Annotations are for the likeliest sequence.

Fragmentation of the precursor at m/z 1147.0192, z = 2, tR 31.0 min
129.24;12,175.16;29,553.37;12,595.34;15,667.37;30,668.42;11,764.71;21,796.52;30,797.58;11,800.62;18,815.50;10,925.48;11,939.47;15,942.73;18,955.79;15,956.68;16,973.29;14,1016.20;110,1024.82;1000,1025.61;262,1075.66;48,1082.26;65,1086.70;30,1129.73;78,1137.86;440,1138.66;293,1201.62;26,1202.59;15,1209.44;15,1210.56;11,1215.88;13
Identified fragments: 175.16 is y_1, 553.37 is y_4, 595.34 is b_5, 667.37 is y_5, 668.42 is y_5 iso1, 796.52 is y_6, 797.58 is y_6 iso1, 925.48 is y_7, 1016.20 is b_16²⁺ or y_16-NH3²⁺, 1024.82 is y_16²⁺, 1082.26 is y_17²⁺, 1137.86 is prec-H2O²⁺, 1201.62 is y_9, 1202.59 is y_9 iso1
Call: EDHGRGYFEYIEENKYSR as its M+1 isotope
P(correct): 0.85
Alternatives: EDHGRGYFEYIEEDKYSR, probability 0.05
PTMs: none
Monoisotopic mass: 2291.0243 Da
Share of listed intensity explained: 67%
Measured neutral mass: 2292.024 Da (M+1 peak)
Residues the ladder does not order: H3-R5, G6-E9, Y10-I11, K15-S17

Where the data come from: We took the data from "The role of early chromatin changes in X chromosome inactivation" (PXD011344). The origin of the sample is Mus musculus. The sample: strain: TX1072 female embryonic stem cell line or derived clone; material: embryonic stem cell nuclear extract; extract: anti-FLAG immunoprecipitation, on-bead digest. The protease used was trypsin. Instrument = Orbitrap Fusion; fragmentation = HCD. Fragment m/z values are accurate only to about 0.5.